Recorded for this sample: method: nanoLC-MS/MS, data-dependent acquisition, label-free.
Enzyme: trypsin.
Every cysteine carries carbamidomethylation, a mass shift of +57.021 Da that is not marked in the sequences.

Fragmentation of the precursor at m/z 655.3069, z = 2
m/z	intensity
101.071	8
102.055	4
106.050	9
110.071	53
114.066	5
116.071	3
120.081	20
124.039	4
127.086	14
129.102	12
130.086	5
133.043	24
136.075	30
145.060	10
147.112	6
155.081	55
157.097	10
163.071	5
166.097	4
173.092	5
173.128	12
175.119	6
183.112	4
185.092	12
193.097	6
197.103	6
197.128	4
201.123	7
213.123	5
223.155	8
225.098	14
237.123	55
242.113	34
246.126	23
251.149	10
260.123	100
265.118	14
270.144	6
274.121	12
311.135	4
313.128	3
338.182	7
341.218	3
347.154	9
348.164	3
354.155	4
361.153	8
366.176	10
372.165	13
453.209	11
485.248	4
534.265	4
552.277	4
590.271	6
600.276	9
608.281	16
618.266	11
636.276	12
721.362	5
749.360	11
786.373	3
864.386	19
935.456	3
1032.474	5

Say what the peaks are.
106.050: y1+ | 110.071: imm H | 120.081: imm F | 127.086: PG-CO internal | 136.075: imm Y | 145.060: y2-H2O+ | 155.081: PG internal | 157.097: SP-CO internal | 163.071: y2+ | 185.092: SP internal | 197.103: SH-CO internal | 223.155: HI-CO internal | 225.098: SH internal | 237.123: a2+ | 242.113: y3-H2O+ | 251.149: HI internal | 260.123: y3+ | 265.118: b2+ | 338.182: SHI internal | 347.154: y4+ | 354.155: FSH-H2O internal | 366.176: b6-H2O++ | 372.165: FSH internal | 453.209: SHID internal | 485.248: FSHI internal | 608.281: a5+ | 618.266: b5-H2O+ | 636.276: b5+ | 721.362: a6+ | 749.360: b6+ | 864.386: b7+ | 1032.474: b9-H2O+

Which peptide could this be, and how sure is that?
TYFSHIDVSPGS - very high

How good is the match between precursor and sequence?
The m/z calculates to 655.3066, so the error is +0.5 ppm.